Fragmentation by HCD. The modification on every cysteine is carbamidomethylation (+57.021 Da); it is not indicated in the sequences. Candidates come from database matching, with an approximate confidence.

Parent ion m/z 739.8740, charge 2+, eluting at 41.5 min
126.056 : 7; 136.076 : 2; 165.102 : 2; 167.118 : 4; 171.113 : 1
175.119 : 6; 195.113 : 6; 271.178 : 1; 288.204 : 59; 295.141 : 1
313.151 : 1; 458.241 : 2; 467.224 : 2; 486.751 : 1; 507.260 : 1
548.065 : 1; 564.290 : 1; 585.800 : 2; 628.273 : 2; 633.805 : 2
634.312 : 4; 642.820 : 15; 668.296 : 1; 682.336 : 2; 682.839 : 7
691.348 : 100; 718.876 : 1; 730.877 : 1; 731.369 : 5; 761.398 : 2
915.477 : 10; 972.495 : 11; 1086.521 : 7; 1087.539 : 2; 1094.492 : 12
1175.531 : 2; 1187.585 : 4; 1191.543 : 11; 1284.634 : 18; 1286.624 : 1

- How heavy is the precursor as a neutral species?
  1477.733 Da, i.e. (m/z − 1.00728) × 2.

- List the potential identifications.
  PPPTNGPGPNFDLR
Confidence in the match: 99%

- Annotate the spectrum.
  y1 175.119 | y2 288.204 | y6 761.398 | y8 915.477 | y8^2+ 458.241 | y9 972.495 | y9^2+ 486.751 | y10 1086.521 | y11 1187.585 | y12 1284.634 | y12^2+ 642.820 | y13^2+ 691.348 | b2 195.113 | b5 507.260 | b12 1191.543 | y2-17 271.178 | y12-18^2+ 633.805 | y12-17^2+ 634.312 | y13-18^2+ 682.336 | y13-17^2+ 682.839 | b13-18 1286.624 | a2 167.118 | precursor-18^2+ 730.877 | precursor-17^2+ 731.369 | PTN-18 internal 295.141 | PTN internal 313.151 | PPTNG internal 467.224 | PGPNFD internal 628.273

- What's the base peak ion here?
  m/z 691.348, ion y13^2+, the last 13 residues (PPTNGPGPNFDLR), charge 2+.

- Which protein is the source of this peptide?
  Decapping and exoribonuclease protein (DXO, O77932), residues 72 to 85.

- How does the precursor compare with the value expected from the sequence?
  Calculation gives m/z 739.8730, hence an error of +1.4 ppm.

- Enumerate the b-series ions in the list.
  b2, b5 and b12.